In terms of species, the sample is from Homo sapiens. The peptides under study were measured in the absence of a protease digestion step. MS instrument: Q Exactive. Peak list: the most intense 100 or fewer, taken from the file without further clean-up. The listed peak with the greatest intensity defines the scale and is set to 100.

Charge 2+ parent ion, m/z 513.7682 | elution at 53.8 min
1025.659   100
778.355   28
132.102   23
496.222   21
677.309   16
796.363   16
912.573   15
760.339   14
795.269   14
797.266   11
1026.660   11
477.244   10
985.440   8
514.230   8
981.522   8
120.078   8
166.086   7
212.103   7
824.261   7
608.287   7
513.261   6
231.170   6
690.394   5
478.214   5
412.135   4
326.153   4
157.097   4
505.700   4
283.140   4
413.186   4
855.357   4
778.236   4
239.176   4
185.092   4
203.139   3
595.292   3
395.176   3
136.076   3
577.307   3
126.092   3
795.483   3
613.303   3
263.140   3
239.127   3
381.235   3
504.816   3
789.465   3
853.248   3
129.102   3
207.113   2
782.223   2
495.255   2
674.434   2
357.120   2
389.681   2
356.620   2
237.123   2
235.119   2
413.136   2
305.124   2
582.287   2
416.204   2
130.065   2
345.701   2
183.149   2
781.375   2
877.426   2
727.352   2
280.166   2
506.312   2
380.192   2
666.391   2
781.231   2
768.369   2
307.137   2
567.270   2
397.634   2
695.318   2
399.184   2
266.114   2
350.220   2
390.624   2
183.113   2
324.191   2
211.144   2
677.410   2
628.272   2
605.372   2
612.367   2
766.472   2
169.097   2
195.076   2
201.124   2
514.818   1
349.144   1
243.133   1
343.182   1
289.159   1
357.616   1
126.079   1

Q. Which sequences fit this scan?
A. NPAPPMSTVI
Reliability: secure

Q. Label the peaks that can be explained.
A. y1+ 132.102, b2-NH3+ 195.076, b2+ 212.103, y2+ 231.170, b3-NH3+ 266.114, b3+ 283.140, int PPM 326.153, b4+ 380.192, int PPMS 413.186, b5+ 477.244, int PPMST 514.230, b6+ 608.287, int PPMSTV 613.303, b7-H2O+ 677.309, b7+ 695.318, a8+ 768.369, b8-H2O+ 778.355, b8+ 796.363, b9-H2O+ 877.426

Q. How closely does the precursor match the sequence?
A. theoretical_mz=513.7681; error=+0.3 ppm.

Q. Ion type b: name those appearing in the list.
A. b2, b3, b4, b5, b6, b7 and b8.